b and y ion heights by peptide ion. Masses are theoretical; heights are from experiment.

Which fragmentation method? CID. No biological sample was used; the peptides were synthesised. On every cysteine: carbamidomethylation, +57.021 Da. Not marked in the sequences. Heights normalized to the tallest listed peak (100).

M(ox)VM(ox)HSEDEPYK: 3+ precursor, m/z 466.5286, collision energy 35
147.113	3	y1
204.118	5	y3 2+
247.111	7	b2
266.106	2	b4 2+
268.639	1	y4 2+
309.622	5	b5 2+
310.176	5	y2
326.153	4	y5 2+
374.144	12	b6 2+
390.674	4	y6 2+
394.146	4	b3
407.229	42	y3
431.657	19	b7 2+
434.190	22	y7 2+
496.178	10	b8 2+
502.720	12	y8 2+
531.205	6	b4
536.271	17	y4
544.705	12	b9 2+
576.237	100	y9 2+
618.237	2	b5
625.772	27	y10 2+
626.236	27	b10 2+
651.298	29	y5
747.280	3	b6
780.341	5	y6
862.307	2	b7
867.373	5	y7
991.350	2	b8
1004.432	1	y8
1151.467	1	y9

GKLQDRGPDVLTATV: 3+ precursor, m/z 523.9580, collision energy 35
186.124	1	b2
219.134	3	y2
290.171	1	y3
299.208	1	b3
349.701	1	b6 2+
378.212	1	b7 2+
391.219	1	y4
426.738	1	b8 2+
427.266	1	b4
484.251	1	b9 2+
504.303	1	y5
514.790	1	y10 2+
533.786	1	b10 2+
542.293	1	b5
572.304	1	y11 2+
590.328	5	b11 2+
603.371	1	y6
636.333	1	y12 2+
640.852	4	b12 2+
676.370	20	b13 2+
692.875	1	y13 2+
698.394	1	b6
718.398	16	y7
726.894	100	b14 2+
755.416	1	b7
815.451	1	y8
872.472	1	y9
967.496	1	b9
1066.564	1	b10

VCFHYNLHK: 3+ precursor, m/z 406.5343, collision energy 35
147.113	2	y1
199.132	1	y3 2+
260.106	16	b2
272.620	4	b4 2+
284.172	1	y2
337.685	8	y5 2+
354.152	3	b5 2+
397.256	5	y3
407.175	1	b3
479.748	100	y7 2+
511.299	2	y4
536.245	15	b8 2+
544.234	6	b4
559.764	95	y8 2+
674.362	5	y5
707.297	1	b5
811.421	1	y6
821.340	1	b6
934.424	2	b7

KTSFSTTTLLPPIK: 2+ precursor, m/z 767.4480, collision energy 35
230.150	1	b2
260.197	1	y2
317.182	1	b3
357.250	10	y3
377.193	1	b7 2+
391.263	1	y7 2+
427.716	1	b8 2+
454.302	100	y4
464.250	2	b4
484.258	2	b9 2+
492.310	1	y9 2+
540.800	1	b10 2+
551.282	2	b5
567.386	10	y5
589.327	1	b11 2+
609.361	1	y11 2+
637.853	1	b12 2+
652.330	3	b6
680.471	4	y6
694.395	2	b13 2+
703.401	1	y13 2+
753.378	3	b7
781.518	6	y7
854.425	2	b8
882.566	11	y8
967.509	11	b9
983.614	13	y9
1070.646	21	y10
1080.594	90	b10
1177.646	5	b11
1217.714	9	y11
1274.699	1	b12
1304.746	25	y12
1387.783	11	b13
1405.794	27	y13

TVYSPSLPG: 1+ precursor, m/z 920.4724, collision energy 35
286.176	1	y3
364.187	1	b3
373.208	1	y4
451.219	2	b4
470.261	11	y5
548.271	5	b5
557.293	6	y6
635.304	2	b6
720.356	12	y7
748.388	100	b7
819.425	1	y8
845.440	2	b8

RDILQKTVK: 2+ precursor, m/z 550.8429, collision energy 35
238.166	1	y4 2+
246.181	13	y2
272.135	13	b2
302.195	1	y5 2+
347.229	22	y3
377.732	6	b6 2+
385.219	8	b3
415.279	2	y7 2+
428.256	22	b7 2+
472.792	2	y8 2+
475.324	8	y4
477.790	46	b8 2+
498.303	29	b4
603.382	3	y5
626.362	59	b5
716.466	3	y6
754.457	100	b6
829.551	9	y7
855.505	15	b7
944.578	4	y8
954.573	42	b8

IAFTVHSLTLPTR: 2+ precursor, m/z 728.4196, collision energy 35
276.167	1	y2
332.197	2	b3
335.190	1	b6 2+
373.219	25	y3
394.237	1	y7 2+
433.245	5	b4
462.767	12	y8 2+
485.771	1	b9 2+
486.303	17	y4
512.301	4	y9 2+
532.313	5	b5
542.313	1	b10 2+
562.825	11	y10 2+
587.351	22	y5
636.359	47	y11 2+
641.364	7	b12 2+
669.372	20	b6
671.878	17	y12 2+
700.435	19	y6
756.404	6	b7
787.467	57	y7
869.488	8	b8
924.526	100	y8
970.536	9	b9
1023.595	16	y9
1083.620	7	b10
1124.642	9	y10
1180.672	1	b11
1271.711	4	y11
1281.720	2	b12
1342.748	1	y12

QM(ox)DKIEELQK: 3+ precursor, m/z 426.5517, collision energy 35
138.089	1	y2 2+
147.113	15	y1
194.631	1	y3 2+
259.153	23	y4 2+
260.115	3	b4 2+
275.171	9	y2
276.101	6	b2
316.657	2	b5 2+
323.674	5	y5 2+
380.216	28	y6 2+
381.179	7	b6 2+
388.255	33	y3
391.128	2	b3
444.263	16	y7 2+
445.700	5	b7 2+
501.777	100	y8 2+
502.242	100	b8 2+
517.298	71	y4
519.223	6	b4
566.271	44	b9 2+
575.295	19	y9 2+
646.341	33	y5
759.425	2	y6
761.350	1	b6
887.520	1	y7
1002.547	1	y8
1003.477	1	b8

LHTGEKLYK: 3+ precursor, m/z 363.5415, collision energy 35
147.113	7	y1
205.113	1	b4 2+
212.134	7	y3 2+
251.150	35	b2
269.635	2	b5 2+
276.181	10	y4 2+
310.176	100	y2
333.682	3	b6 2+
340.703	3	y5 2+
352.198	17	b3
369.213	2	y6 2+
390.224	4	b7 2+
419.737	95	y7 2+
423.260	21	y3
471.756	20	b8 2+
488.267	86	y8 2+
538.262	7	b5
551.355	2	y4
666.357	3	b6
680.398	1	y5
737.419	1	y6
779.441	1	b7
838.467	1	y7

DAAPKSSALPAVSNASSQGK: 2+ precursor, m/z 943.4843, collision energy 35
332.193	1	y3
355.161	1	b4
419.225	2	y4
483.256	1	b5
505.269	1	b11 2+
506.257	3	y5
523.267	1	y11 2+
570.288	3	b6
577.294	2	y6
598.320	1	b13 2+
615.328	1	y13 2+
655.341	10	b14 2+
657.320	2	b7
690.859	1	b15 2+
691.337	4	y7
702.360	1	y15 2+
728.357	3	b8
734.376	1	b16 2+
766.407	1	y16 2+
777.892	1	b17 2+
778.369	21	y8
814.934	72	y17 2+
841.441	17	b9
850.452	15	y18 2+
870.432	1	b19 2+
877.437	9	y9
885.971	32	y19 2+
948.474	1	y10
1009.531	3	b11
1045.527	100	y11
1108.600	8	b12
1158.611	18	y12
1195.632	2	b13
1229.648	8	y13
1309.675	1	b14
1316.680	11	y14
1380.712	2	b15
1403.713	17	y15
1467.744	1	b16
1531.807	1	y16
1554.776	1	b17
1628.860	1	y17
1682.834	1	b18
1739.856	1	b19

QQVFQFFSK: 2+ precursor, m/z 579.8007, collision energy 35
234.145	15	y2
257.124	6	b2
328.674	1	y5 2+
356.193	4	b3
381.213	29	y3
402.208	2	y6 2+
451.742	15	y7 2+
503.261	4	b4
515.771	2	y8 2+
528.282	95	y4
631.320	1	b5
656.340	88	y5
778.388	1	b6
803.409	100	y6
902.477	37	y7
925.457	1	b7
1012.489	2	b8
1030.536	1	y8

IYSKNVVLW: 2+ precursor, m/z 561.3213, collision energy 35
205.097	44	y1
277.155	18	b2
318.181	63	y2
353.200	1	b6 2+
364.187	3	b3
402.734	3	b7 2+
417.250	6	y3
423.248	1	y7 2+
459.276	12	b8 2+
492.282	1	b4
504.779	4	y8 2+
516.318	1	y4
606.325	1	b5
630.361	1	y5
705.393	12	b6
758.456	3	y6
804.461	88	b7
845.488	64	y7
917.545	100	b8
1008.551	5	y8

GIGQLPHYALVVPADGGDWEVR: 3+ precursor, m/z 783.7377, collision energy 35
228.134	1	b3
274.187	1	y2
295.158	1	y4 2+
352.198	1	b7 2+
356.193	1	b4
381.182	1	y6 2+
403.230	1	y3
467.207	1	y8 2+
469.248	1	b9 2+
469.277	1	b5
502.725	1	y9 2+
525.790	4	b10 2+
551.252	81	y10 2+
575.324	58	b11 2+
589.309	4	y4
600.786	22	y11 2+
624.859	62	b12 2+
650.320	1	y12 2+
673.385	3	b13 2+
703.389	2	b7
704.336	2	y5
706.862	1	y13 2+
708.904	6	b14 2+
742.381	1	y14 2+
761.358	7	y6
766.417	11	b15 2+
794.928	1	b16 2+
818.379	11	y7
823.438	3	b17 2+
823.912	3	y15 2+
866.452	1	b8
880.952	2	b18 2+
892.442	1	y16 2+
933.406	10	y8
937.489	1	b9
940.968	1	y17 2+
973.992	4	b19 2+
1004.443	5	y9
1038.513	6	b20 2+
1050.573	4	b10
1061.539	1	y19 2+
1088.047	10	b21 2+
1090.050	1	y20 2+
1101.496	100	y10
1146.592	1	y21 2+
1149.641	17	b11
1200.564	6	y11
1248.710	45	b12
1299.633	1	y12
1416.800	1	b14
1531.827	1	b15

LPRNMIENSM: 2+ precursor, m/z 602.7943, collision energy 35
211.144	3	b2
237.090	22	y2
351.133	17	y3
363.210	2	b6 2+
367.245	6	b3
427.731	4	b7 2+
480.176	20	y4
481.288	14	b4
484.753	14	b8 2+
528.269	63	b9 2+
546.252	31	y9 2+
612.329	19	b5
724.300	5	y6
725.413	100	b6
838.343	6	y7
854.455	71	b7
968.498	43	b8
994.444	4	y8
1055.530	11	b9
1091.497	2	y9